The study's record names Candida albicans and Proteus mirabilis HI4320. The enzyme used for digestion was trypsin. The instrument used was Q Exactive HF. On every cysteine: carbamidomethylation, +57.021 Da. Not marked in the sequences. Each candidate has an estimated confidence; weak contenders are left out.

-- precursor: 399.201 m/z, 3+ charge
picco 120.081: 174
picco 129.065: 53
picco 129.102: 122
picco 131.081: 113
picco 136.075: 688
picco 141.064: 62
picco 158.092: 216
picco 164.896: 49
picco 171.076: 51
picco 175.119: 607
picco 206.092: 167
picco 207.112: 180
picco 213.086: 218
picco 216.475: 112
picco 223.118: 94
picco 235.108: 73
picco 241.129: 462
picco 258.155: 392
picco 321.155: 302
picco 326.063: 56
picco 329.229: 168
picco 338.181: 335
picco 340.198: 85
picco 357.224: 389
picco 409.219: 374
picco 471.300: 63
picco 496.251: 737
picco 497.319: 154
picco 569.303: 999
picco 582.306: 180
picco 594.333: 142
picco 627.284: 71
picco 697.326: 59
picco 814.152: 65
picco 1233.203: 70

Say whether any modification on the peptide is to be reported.
No.

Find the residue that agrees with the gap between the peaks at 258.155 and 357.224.
The gap equals 99.069 and corresponds to valine (V), which has a residue mass of 99.068.

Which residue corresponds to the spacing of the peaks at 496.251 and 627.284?
Peak-to-peak difference 131.033; matches methionine (M), residue mass 131.040.

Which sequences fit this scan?
TRVPDMSAYR, probability 99%

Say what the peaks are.
* 175.119 = y(1) +R
* 338.181 = y(2) +Y
* 409.219 = y(3) +A
* 496.251 = y(4) +S
* 627.284 = y(5) +M
* 258.155 = b(2) +TR
* 357.224 = b(3) +V
* 569.303 = b(5) +PD
* 158.092 = y(1)-17
* 321.155 = y(2)-17
* 241.129 = b(2)-17
* 340.198 = b(3)-17
* 329.229 = a(3)
* 207.112 = int(AY-28)
* 213.086 = int(PD)
* 235.108 = int(AY)
* 136.075 = imm(Y)

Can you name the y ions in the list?
y1, y2, y3, y4 and y5.

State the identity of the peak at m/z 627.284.
The signal at m/z 627.284 is annotated y(5): the last 5 residues (MSAYR), charge 1+.

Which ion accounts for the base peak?
The peak at m/z 569.303 is b(5): the first 5 residues (TRVPD), charge 1+.